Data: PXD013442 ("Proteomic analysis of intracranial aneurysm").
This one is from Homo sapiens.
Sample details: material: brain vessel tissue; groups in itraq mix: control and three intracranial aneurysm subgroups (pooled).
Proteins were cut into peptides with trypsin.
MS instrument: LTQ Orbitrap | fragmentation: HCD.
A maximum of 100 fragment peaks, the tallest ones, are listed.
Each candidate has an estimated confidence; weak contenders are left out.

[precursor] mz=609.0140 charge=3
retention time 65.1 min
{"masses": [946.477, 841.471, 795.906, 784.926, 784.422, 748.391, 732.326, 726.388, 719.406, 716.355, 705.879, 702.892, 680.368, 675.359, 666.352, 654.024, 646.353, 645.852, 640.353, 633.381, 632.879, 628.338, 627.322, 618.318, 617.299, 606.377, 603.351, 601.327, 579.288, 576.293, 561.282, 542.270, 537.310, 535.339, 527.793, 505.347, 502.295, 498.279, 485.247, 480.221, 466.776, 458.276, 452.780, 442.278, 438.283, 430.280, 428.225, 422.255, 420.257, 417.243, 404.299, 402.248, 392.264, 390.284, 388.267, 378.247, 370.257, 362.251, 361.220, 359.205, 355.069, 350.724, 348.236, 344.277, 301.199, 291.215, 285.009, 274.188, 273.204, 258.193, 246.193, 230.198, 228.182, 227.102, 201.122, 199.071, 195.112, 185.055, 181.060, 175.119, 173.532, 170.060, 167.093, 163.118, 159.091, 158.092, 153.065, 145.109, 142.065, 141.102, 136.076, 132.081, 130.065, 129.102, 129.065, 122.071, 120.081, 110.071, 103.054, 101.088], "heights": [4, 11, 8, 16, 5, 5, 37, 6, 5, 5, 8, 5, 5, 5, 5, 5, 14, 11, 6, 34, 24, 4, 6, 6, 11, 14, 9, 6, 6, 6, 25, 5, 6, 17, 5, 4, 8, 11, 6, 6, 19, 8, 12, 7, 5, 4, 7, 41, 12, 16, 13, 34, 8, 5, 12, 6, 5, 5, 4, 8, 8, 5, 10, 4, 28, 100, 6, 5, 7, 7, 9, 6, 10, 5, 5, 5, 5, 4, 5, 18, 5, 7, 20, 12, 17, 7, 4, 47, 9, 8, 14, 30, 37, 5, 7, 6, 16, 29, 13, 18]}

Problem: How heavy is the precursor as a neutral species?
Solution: 1824.020 Da, which is the difference m/z − 1.00728 multiplied by 3.

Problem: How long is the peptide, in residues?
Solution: 13 residues.

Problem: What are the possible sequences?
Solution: [iTRAQ4plex]-IMGDK[iTRAQ4plex]VASEALMK[iTRAQ4plex] 0.99

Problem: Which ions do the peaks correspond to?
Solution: 145.11 = cleaved tag | 230.20 = a(1) | 258.19 = b(1) | 273.20 = y(1)-H2O | 274.19 = y(1)-NH3 | 291.22 = y(1) | 359.21 = y(5)-H2O 2+ | 417.24 = b(5) 2+ | 422.26 = y(2) | 466.78 = b(6) 2+ | 502.30 = b(7) 2+ | 535.34 = y(3) | 561.28 = b(4) | 576.29 = int. MGDK[iTRAQ4plex] | 601.33 = b(9)-H2O 2+ | 606.38 = y(4) | 632.88 = y(9) 2+ | 633.38 = y(9) 2+ isotope | 645.85 = b(10) 2+ | 646.35 = b(10) 2+ isotope | 784.42 = y(12) 2+

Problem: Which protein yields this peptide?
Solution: Periostin (POSTN, Q15063), residues 290 to 302.

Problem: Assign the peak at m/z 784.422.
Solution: Ion: y(12) 2+. m/z: 784.422. Corresponds to the last 12 residues (MGDKVASEALMK), charge 2+.

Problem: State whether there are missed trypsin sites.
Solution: Yes, 1: after K5.